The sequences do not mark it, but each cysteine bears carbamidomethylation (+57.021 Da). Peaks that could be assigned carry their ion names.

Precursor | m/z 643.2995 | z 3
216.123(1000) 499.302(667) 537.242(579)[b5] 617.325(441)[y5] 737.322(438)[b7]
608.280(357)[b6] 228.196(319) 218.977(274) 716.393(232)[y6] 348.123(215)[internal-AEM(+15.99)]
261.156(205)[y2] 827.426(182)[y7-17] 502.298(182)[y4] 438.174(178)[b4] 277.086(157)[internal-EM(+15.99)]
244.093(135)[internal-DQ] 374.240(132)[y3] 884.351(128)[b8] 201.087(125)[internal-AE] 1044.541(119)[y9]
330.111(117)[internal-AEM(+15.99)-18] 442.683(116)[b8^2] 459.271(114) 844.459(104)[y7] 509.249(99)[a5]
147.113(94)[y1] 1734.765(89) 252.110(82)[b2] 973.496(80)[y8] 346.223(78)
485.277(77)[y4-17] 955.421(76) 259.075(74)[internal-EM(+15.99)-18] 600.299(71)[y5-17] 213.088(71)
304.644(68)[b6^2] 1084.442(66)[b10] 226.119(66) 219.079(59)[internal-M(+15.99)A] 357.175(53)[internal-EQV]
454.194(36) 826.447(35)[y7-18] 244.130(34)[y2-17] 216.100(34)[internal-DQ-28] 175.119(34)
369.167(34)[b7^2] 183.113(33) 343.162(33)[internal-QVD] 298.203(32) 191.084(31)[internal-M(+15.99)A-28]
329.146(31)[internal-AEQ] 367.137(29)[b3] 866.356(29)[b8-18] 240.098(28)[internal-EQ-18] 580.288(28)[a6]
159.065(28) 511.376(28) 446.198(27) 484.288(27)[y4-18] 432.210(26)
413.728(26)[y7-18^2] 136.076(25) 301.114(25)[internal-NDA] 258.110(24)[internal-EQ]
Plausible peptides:
#1 HNDAVAEM(+15.99)AEQVDQLNK (0.99)
PTMs: oxidation on M8; Mass error: +1.3 ppm; Intensity explained: 64%; Cleavages seen: 15 of 16; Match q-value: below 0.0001; Observed mass: 1926.877 Da; Order not fixed by the main ion series: H1-N2

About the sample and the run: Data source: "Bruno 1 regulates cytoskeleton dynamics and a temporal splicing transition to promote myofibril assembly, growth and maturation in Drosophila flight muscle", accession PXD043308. Taxon: Drosophila melanogaster. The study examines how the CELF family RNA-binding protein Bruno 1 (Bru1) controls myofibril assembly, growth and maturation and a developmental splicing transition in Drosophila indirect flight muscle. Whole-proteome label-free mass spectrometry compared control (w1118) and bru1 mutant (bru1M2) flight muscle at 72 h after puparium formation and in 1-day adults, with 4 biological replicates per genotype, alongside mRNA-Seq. Recorded for this sample: material: flight muscle. The digesting enzyme was trypsin. Instrument used: Q Exactive HF. Fragmentation used: HCD.